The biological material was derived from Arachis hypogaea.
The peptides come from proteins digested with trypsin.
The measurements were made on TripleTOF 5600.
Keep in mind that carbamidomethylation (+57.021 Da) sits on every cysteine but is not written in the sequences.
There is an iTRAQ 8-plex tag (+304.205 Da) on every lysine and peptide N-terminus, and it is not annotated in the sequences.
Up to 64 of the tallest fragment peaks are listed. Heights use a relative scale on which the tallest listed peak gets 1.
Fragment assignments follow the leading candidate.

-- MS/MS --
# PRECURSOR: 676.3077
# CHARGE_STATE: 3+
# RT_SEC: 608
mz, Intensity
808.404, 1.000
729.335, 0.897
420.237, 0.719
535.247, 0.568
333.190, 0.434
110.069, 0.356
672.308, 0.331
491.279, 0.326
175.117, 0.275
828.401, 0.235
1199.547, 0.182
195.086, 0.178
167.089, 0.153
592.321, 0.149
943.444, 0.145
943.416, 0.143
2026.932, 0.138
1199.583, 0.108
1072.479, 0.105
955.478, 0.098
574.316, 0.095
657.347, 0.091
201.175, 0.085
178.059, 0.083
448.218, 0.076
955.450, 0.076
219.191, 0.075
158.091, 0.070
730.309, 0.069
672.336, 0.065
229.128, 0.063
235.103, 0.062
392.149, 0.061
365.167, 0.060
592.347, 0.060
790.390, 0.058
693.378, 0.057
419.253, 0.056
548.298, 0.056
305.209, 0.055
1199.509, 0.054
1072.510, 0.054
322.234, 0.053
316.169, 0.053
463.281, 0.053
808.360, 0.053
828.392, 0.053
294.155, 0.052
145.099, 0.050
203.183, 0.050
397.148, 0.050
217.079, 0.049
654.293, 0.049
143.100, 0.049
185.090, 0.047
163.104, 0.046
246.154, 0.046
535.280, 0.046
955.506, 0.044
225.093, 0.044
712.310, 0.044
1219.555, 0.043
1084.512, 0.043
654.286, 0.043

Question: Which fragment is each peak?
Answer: 110.069: imm H, 158.091: y1-NH3, 175.117: y1, 195.086: GH internal, 229.128: y2-NH3, 246.154: y2, 294.155: VGH internal, 333.190: y3, 365.167: y7++, 392.149: DFE internal, 397.148: GHSD internal, 420.237: b1, 448.218: y4, 463.281: a2, 491.279: b2, 535.247: y5, 574.316: b3-H2O, 592.321: b3, 654.293: y6-H2O, 672.308: y6, 693.378: b4, 712.310: y7-NH3, 729.335: y7, 790.390: b5-H2O, 808.404: b5, 828.392: y8, 943.416: y9, 955.478: b6, 1072.479: y10, 1084.512: b7, 1199.547: b8, 1219.555: y11, 2026.932: parent

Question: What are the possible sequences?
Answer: DATTDFEDVGHSDSAR (99%)